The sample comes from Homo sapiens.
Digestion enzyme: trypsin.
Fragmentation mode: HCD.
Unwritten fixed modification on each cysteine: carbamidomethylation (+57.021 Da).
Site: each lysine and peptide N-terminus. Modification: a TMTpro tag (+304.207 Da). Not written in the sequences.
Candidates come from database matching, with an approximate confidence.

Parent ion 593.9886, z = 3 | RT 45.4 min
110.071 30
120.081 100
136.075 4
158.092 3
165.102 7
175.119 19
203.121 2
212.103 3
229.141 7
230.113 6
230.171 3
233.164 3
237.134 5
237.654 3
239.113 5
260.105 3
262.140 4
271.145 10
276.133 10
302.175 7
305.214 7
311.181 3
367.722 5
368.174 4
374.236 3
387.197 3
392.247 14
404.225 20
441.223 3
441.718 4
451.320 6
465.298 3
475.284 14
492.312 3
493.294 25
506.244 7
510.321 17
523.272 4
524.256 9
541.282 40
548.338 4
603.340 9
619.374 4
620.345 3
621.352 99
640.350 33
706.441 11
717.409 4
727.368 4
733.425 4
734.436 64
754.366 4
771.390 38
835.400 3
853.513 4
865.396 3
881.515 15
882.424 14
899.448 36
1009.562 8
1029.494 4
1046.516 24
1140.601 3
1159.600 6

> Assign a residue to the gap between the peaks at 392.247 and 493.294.
The interval measures 101.047 and matches threonine (T), residue mass 101.048.

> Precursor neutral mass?
1778.944 Da, where the mass equals 3 times (m/z − 1.00728).

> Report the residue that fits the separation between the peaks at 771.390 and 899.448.
A difference of 128.058 is observed; it matches glutamine (Q), residue mass 128.059.

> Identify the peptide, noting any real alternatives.
STQLFQMVHTQR
ID confidence: 0.99

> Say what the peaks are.
110.071 (Imm-H); 120.081 (Imm-F); 158.092 (y1-NH3); 175.119 (y1); 212.103 (internal TQ-H2O); 230.113 (internal TQ); 237.134 (internal VH); 239.113 (internal HT); 260.105 (internal QM); 262.140 (y4-H2O 2+); 271.145 (y4 2+); 276.133 (internal FQ); 305.214 (cleaved tag); 368.174 (internal MVH); 387.197 (y3-NH3); 392.247 (b1); 404.225 (y3); 441.223 (y7-H2O 2+); 441.718 (y7-NH3 2+); 465.298 (a2); 475.284 (b2-H2O); 493.294 (b2); 506.244 (internal FQMV); 523.272 (y4-H2O); 524.256 (y4-NH3); 541.282 (y4); 603.340 (b3-H2O); 621.352 (b3); 640.350 (y5); 706.441 (a4); 717.409 (b4-NH3); 734.436 (b4); 754.366 (y6-NH3); 771.390 (y6); 882.424 (y7-NH3); 899.448 (y7); 1009.562 (b6); 1029.494 (y8-NH3); 1046.516 (y8); 1140.601 (b7); 1159.600 (y9)

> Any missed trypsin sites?
None.